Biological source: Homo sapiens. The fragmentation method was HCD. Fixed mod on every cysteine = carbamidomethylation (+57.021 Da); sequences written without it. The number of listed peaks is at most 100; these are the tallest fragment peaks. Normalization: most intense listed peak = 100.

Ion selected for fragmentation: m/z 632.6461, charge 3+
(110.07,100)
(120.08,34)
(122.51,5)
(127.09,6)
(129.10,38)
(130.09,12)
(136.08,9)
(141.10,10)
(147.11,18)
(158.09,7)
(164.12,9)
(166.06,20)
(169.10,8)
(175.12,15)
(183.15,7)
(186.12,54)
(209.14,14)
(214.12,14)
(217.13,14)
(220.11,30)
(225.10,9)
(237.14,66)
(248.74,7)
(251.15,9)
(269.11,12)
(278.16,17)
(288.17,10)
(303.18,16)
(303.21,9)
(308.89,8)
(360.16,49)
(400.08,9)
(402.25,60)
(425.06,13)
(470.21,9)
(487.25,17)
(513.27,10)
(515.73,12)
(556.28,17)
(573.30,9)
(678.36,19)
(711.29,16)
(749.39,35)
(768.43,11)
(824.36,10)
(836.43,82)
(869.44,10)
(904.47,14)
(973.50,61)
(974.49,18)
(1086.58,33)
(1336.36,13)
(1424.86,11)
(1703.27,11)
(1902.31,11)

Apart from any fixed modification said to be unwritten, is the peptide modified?
None.

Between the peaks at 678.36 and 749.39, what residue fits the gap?
Gap: 71.03 | Match: alanine (A) | Residue mass: 71.04

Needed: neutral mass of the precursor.
1894.916 Da; that is (m/z − 1.00728) times 3.

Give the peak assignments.
175.12 -> y1 +R, 303.18 -> y3 +GA, 402.25 -> y4 +V, 678.36 -> y6 +FE, 749.39 -> y7 +A, 836.43 -> y8 +S, 973.50 -> y9 +H, 487.25 -> y9^2+, 1086.58 -> y10 +L, 237.14 -> b2 +VH, 711.29 -> b6, 158.09 -> y1-17, 209.14 -> a2, 186.12 -> int NV-28, 214.12 -> int NV, 225.10 -> int HS, 251.15 -> int LH, 269.11 -> int HM, 110.07 -> imm(H), 120.08 -> imm(F)

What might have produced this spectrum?
VHMNDNVLHSAFEVGAR (prob. 0.99)